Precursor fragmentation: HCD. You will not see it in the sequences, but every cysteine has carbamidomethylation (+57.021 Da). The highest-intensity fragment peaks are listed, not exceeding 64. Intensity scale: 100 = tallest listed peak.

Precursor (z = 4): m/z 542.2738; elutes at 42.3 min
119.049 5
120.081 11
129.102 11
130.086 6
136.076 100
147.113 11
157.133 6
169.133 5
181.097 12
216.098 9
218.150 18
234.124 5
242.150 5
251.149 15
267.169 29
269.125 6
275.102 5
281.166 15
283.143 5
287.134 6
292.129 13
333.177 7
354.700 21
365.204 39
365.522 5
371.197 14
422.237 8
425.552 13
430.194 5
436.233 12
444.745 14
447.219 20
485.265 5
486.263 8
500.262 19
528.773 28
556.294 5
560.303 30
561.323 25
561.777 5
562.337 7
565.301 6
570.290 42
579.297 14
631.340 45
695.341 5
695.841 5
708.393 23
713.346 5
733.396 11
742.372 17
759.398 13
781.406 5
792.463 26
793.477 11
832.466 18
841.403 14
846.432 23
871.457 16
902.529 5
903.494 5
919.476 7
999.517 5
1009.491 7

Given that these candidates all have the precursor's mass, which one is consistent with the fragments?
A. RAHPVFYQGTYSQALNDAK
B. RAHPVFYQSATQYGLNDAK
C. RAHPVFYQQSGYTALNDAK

Candidate A, RAHPVFYQGTYSQALNDAK. Matches among the b and y ions: 20 for A, 16 for B and 15 for C.

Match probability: 99%
Assigned peaks: 120.081 F immonium, 129.102 y1-H2O, 130.086 y1-NH3, 136.076 Y immonium, 147.113 y1, 216.098 int(SQ), 218.150 y2, 269.125 int(QGT-H2O), 281.166 b5^2+, 287.134 int(QGT), 292.129 int(YQ), 333.177 y3, 354.700 b6^2+, 365.204 b3, 371.197 y7-H2O^2+, 430.194 y4-NH3, 436.233 b7^2+, 447.219 y4, 500.262 b8^2+, 528.773 b9^2+, 560.303 y5, 561.323 b5, 570.290 b10-H2O^2+, 579.297 b10^2+, 631.340 y6, 695.341 b12-H2O^2+, 695.841 b12-H2O^2+ isotope, 708.393 b6, 742.372 y7-NH3, 759.398 y7, 846.432 y8, 871.457 b7, 999.517 b8, 1009.491 y9